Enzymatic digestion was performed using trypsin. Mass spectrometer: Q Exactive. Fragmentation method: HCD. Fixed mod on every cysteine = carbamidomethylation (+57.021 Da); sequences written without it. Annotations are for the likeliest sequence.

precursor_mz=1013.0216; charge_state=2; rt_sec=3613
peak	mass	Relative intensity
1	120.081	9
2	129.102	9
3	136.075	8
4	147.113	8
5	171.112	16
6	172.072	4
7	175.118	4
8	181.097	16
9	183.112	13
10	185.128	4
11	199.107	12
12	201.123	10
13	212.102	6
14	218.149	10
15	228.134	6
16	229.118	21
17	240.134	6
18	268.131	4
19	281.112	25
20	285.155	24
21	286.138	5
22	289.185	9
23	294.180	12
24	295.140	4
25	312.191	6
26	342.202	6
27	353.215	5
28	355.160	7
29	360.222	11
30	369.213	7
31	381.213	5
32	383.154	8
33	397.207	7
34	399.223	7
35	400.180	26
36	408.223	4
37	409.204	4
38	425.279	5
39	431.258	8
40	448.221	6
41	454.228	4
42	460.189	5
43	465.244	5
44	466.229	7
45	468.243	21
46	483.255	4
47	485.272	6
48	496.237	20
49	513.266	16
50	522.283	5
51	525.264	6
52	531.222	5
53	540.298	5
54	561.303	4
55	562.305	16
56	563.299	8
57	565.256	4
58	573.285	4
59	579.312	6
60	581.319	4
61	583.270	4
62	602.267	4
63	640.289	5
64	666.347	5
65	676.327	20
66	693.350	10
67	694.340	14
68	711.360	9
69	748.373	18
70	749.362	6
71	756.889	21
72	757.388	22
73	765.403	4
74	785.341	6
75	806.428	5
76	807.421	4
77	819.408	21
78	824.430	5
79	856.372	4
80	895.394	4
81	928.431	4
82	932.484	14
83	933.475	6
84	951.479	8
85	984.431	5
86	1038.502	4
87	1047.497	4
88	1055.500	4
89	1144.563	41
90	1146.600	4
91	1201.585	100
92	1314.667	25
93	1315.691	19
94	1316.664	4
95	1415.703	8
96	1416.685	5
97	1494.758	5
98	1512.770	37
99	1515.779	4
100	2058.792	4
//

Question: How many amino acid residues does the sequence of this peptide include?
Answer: 21 residues in total.

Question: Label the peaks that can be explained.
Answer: 147.113 y1 +K, 218.149 y2 +A, 289.185 y3 +A, 360.222 y4 +A, 431.258 y5 +A, 562.305 y6 +M, 748.373 y8 +AD, 819.408 y9 +A, 932.484 y10 +L, 1144.563 y12 +PD, 1201.585 y13 +G, 1314.667 y14 +L, 1415.703 y15 +T, 1512.770 y16 +P, 756.889 y16^2+, 229.118 b2 +ID, 342.202 b3 +L, 399.223 b4 +G, 513.266 b5 +N, 711.360 b7 +PT, 129.102 y1-H2O, 1494.758 y16-H2O, 381.213 b4-H2O, 496.237 b5-NH3, 693.350 b7-H2O, 694.340 b7-NH3, 807.421 b8-NH3, 201.123 a2, 485.272 a5, 171.112 internal LG, 172.072 internal GN, 181.097 internal PT-H2O, 185.128 internal LA, 199.107 internal PT, 212.102 internal NP, 285.155 internal LGN, 286.138 internal DLG, 294.180 internal PTL-H2O, 312.191 internal PTL, 369.213 internal PTLG, 397.207 internal PDLA, 400.180 internal DLGN, 468.243 internal PDLAA, 583.270 internal PDLAAD, 757.388 y16^2+ 13C

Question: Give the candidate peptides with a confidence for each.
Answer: IDLGNPTLGPDLAADMAAAAK 99%

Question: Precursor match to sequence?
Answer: With a calculated m/z of 1013.0197, the error comes to +1.9 ppm.

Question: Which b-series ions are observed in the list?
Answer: b2, b3, b4, b5 and b7.

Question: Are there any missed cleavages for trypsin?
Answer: Missed sites: 0.